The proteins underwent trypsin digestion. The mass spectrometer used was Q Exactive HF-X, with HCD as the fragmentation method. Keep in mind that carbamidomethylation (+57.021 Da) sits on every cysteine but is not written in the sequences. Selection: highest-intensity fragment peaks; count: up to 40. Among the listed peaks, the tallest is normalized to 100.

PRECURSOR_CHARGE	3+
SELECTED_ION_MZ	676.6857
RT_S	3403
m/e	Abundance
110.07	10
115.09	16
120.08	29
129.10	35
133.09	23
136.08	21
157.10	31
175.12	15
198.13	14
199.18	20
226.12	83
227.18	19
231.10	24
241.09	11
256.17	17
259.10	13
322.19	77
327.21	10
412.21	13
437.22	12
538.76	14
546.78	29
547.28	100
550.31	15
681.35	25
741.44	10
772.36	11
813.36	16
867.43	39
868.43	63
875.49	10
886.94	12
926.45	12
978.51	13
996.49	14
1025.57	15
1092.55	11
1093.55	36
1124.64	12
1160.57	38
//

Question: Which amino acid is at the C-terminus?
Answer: That is arginine (R).

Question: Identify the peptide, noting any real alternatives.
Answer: (carb)-IVAQYHIPHISTGDMFR
Confidence: 85%

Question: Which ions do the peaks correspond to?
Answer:
175.12	y1+
322.19	y2+
813.36	y7+
926.45	y8+
1160.57	y10+
886.94	y15++
157.10	b1+
256.17	b2+
327.21	b3+
129.10	a1+
110.07	H immonium
120.08	F immonium
136.08	Y immonium

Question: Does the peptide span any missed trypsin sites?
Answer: Zero.

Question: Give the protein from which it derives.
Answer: Adenylate kinase (adk, A0A1D2KD15, Brochothrix thermosphacta), residues 20 to 36.